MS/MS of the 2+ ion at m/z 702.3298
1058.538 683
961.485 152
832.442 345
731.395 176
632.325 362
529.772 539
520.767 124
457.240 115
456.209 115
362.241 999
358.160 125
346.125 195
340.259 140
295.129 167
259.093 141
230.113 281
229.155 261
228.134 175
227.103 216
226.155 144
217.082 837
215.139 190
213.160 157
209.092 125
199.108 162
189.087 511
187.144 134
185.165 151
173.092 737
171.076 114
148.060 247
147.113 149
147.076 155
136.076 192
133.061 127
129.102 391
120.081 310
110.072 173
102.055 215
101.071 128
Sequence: SEEPETVADEAVK - very strong, 99%
Mods: none
Chemical formula: C58H94N14O26
Calculated mass: 1402.6464 Da
Matched intensity: 52%
Bonds covered: 7 of 12
Taxon: Caenorhabditis elegans
Peak labels: 102.055 is immonium E, 129.102 is y1-H2O, 147.113 is y1, 189.087 is a2, 199.108 is int. EP-CO, 209.092 is int. EP-H2O, 217.082 is b2, 227.103 is int. EP, 229.155 is y2-NH3, 259.093 is int. EE, 346.125 is b3, 520.767 is y10-H2O++, 529.772 is y10++, 632.325 is y6, 731.395 is y7, 832.442 is y8, 961.485 is y9, 1058.538 is y10

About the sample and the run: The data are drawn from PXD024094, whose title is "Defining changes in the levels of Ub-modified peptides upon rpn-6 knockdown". The sample derives from Caenorhabditis elegans. Study of how proteasome loss changes ubiquitinated peptides in young adult Caenorhabditis elegans. Day-5 adult worms were fed control vector RNAi or rpn-6 RNAi, and diGly-modified peptides were enriched and quantified label-free. The sample: material: whole worms; genotype: wild type; time: day 5 of adulthood; extract: diGly (K-ε-GG) peptide enrichment; treatment: vector RNAi (control). The proteins underwent trypsin digestion. MS/MS on Q Exactive HF, fragmentation by HCD.